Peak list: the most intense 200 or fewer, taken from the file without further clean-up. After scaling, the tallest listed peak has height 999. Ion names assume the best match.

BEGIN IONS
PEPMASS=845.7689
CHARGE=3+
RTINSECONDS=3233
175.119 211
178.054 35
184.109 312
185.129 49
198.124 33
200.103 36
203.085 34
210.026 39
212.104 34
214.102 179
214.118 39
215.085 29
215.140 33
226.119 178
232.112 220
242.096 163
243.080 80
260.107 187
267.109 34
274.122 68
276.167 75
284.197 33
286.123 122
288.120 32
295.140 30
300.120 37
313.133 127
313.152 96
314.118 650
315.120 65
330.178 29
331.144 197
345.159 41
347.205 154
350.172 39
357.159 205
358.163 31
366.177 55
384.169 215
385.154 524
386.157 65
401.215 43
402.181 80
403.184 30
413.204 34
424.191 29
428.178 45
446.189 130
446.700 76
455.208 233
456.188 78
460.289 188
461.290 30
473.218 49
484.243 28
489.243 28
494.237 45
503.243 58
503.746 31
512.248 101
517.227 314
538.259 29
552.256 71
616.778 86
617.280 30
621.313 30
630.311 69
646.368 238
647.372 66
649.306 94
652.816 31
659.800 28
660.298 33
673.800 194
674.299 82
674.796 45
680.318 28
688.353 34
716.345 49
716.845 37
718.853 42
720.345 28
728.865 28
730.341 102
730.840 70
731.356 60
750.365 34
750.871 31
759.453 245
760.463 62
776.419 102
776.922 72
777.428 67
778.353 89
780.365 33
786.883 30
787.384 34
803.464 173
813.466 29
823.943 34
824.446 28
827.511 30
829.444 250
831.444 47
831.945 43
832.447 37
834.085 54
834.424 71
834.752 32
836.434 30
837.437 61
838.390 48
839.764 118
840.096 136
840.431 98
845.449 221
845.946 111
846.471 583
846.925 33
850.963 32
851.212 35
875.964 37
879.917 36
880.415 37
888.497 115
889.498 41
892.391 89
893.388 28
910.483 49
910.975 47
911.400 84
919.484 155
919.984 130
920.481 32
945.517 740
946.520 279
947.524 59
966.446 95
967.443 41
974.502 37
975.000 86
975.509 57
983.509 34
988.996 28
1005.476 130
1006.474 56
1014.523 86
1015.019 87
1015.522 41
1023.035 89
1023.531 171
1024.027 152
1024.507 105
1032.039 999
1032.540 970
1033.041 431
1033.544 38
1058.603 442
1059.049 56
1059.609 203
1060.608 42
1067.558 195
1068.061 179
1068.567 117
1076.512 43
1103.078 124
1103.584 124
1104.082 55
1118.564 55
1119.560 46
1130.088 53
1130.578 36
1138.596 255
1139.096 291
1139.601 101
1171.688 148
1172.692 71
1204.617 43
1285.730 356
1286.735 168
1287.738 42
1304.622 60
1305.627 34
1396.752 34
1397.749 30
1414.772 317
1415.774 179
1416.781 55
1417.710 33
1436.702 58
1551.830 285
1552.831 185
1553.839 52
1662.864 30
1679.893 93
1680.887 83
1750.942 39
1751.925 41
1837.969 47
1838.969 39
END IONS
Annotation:
- 175.12: y(1)
- 276.17: y(2)
- 347.21: y(3)
- 460.29: y(4)
- 646.37: y(5)
- 759.45: y(6)
- 888.50: y(7)
- 945.52: y(8)
- 1058.60: y(9)
- 1171.69: y(10)
- 1285.73: y(11)
- 1414.77: y(12)
- 1551.83: y(13)
- 776.42: y(13)^2
- 1679.89: y(14)
- 1750.94: y(15)
- 875.96: y(15)^2
- 1837.97: y(16)
- 919.48: y(16)^2
- 983.51: y(17)^2
- 1032.04: y(18)^2
- 1067.56: y(19)^2
- 1103.08: y(20)^2
- 1138.60: y(21)^2
- 260.11: b(2)
- 331.14: b(3)
- 402.18: b(4)
- 473.22: b(5)
- 330.18: y(3)-NH3
- 1396.75: y(12)-H2O
- 1662.86: y(14)-NH3
- 831.44: y(14)-H2O^2
- 910.48: y(16)-H2O^2
- 974.50: y(17)-H2O^2
- 975.00: y(17)-NH3^2
- 1023.04: y(18)-H2O^2
- 1023.53: y(18)-NH3^2
- 1059.05: y(19)-NH3^2
- 1130.09: y(21)-NH3^2
- 242.10: b(2)-H2O
- 243.08: b(2)-NH3
- 313.13: b(3)-H2O
- 314.12: b(3)-NH3
- 384.17: b(4)-H2O
- 385.15: b(4)-NH3
- 455.21: b(5)-H2O
- 456.19: b(5)-NH3
- 552.26: b(6)-H2O
- 680.32: b(7)-H2O
- 838.39: b(9)-H2O
- 966.45: b(10)-H2O
- 616.78: b(12)-H2O^2
- 673.80: b(13)-H2O^2
- 730.34: b(14)-H2O^2
- 786.88: b(15)-H2O^2
- 787.38: b(15)-NH3^2
- 879.92: b(17)-H2O^2
- 232.11: a(2)
- 839.76: precursor-H2O^3
- 185.13: internal LA
- 198.12: internal PQ-CO
- 200.10: internal AQ
- 203.09: internal MA
- 214.12: internal AAA
- 226.12: internal PQ
- 267.11: internal HE
- 274.12: internal MAA
- 284.20: internal LLG
- 295.14: internal PQS-H2O
- 313.15: internal PQS
- 345.16: internal MAAA
- 424.19: internal SAQH
- 494.24: internal HENL
- 512.25: internal PQSAQ
- 649.31: internal PQSAQH
- 315.12: b(3)-NH3+i
- 386.16: b(4)-NH3+i
- 403.18: b(4)+i
- 461.29: y(4)+i
- 617.28: b(12)-H2O^2+i
- 647.37: y(5)+i
- 674.30: b(13)-H2O^2+i
- 674.80: b(13)-H2O^2+2i
- 730.84: b(14)-H2O^2+i
- 760.46: y(6)+i
- 776.92: y(13)^2+i
- 777.43: y(13)^2+2i
- 831.95: y(14)-H2O^2+i
- 832.45: y(14)-H2O^2+2i
- 840.10: precursor-H2O^3+i
- 840.43: precursor-H2O^3+2i
- 880.42: b(17)-H2O^2+i
- 889.50: y(7)+i
- 919.98: y(16)^2+i
- 920.48: y(16)^2+2i
- 946.52: y(8)+i
- 947.52: y(8)+2i
- 967.44: b(10)-H2O+i
- 975.51: y(17)-NH3^2+i
- 1024.03: y(18)-NH3^2+i
- 1032.54: y(18)^2+i
- 1033.04: y(18)^2+2i
- 1033.54: y(18)^2+3i
- 1059.61: y(9)+i
- 1060.61: y(9)+2i
- 1068.06: y(19)^2+i
- 1068.57: y(19)^2+2i
- 1103.58: y(20)^2+i
- 1104.08: y(20)^2+2i
- 1139.10: y(21)^2+i
- 1139.60: y(21)^2+2i
- 1172.69: y(10)+i
- 1286.74: y(11)+i
- 1287.74: y(11)+2i
- 1397.75: y(12)-H2O+i
- 1415.77: y(12)+i
- 1416.78: y(12)+2i
- 1552.83: y(13)+i
- 1553.84: y(13)+2i
- 1680.89: y(14)+i
- 1838.97: y(16)+i
Best candidate: QMAAAPQSAQHENLLGELWLATR (prob. 99%)
Mods: none
Chemical formula: C110H175N33O34S
Calculated monoisotopic mass: 2534.2700 Da
Precursor mass error: +5.9 ppm
Bonds covered: 21 of 22
Protein's organism: Candidatus Nitrospira

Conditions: The specimen is from Candidatus Nitrospira inopinata. Digestion was done with trypsin. MS2 spectra: HCD, acquired on Q Exactive HF.